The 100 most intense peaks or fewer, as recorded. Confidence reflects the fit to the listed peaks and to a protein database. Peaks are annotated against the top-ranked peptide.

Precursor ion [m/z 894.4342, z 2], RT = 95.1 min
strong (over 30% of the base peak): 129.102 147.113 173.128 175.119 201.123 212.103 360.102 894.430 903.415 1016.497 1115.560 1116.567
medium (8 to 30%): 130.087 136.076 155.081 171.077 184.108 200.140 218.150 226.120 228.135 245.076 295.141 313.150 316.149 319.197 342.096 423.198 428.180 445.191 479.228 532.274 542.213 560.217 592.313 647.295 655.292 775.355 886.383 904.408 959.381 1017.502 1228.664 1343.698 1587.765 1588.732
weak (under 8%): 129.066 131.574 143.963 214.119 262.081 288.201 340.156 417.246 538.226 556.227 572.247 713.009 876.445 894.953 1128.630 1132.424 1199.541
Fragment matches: 175.119 y1 +R, 288.201 y2 +I, 417.246 y3 +E, 532.274 y4 +D, 647.295 y5 +D, 775.355 y6 +Q, 903.415 y7 +Q, 1016.497 y8 +I, 1115.560 y9 +V, 1228.664 y10 +I, 1343.698 y11 +D, 1587.765 y13 +DE, 201.123 b2 +TV, 316.149 b3 +D, 445.191 b4 +E, 560.217 b5 +D, 886.383 y7-NH3, 542.213 b5-H2O, 655.292 b6-H2O, 173.128 a2, 894.430 prec++, 245.076 DE internal, 360.102 DED internal, 1017.502 y8 M+1, 1116.567 y9 M+1
Assignment: TVDEDIVIQQDDEIR, confident, 99%
Modifications: none
Molecular formula: C74H122N20O31
Monoisotopic mass: 1786.8585 Da
Error: -2.6 ppm
Matched intensity: 61%
Bonds covered: 13 of 14
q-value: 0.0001
Measured neutral mass: 1786.854 Da
Order not fixed by the main ion series: T1-V2

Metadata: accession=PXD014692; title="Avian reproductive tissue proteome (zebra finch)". The sample was taken from Taeniopygia guttata. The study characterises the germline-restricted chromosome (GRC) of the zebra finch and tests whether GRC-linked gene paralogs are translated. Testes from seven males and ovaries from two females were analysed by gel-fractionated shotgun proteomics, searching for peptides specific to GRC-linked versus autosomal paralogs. Conditions of this sample: run type: fraction series; extract: RIPA buffer protein extract, SDS-PAGE in-gel tryptic digest. The protease used was trypsin. Fragmentation: HCD; instrument: Q Exactive.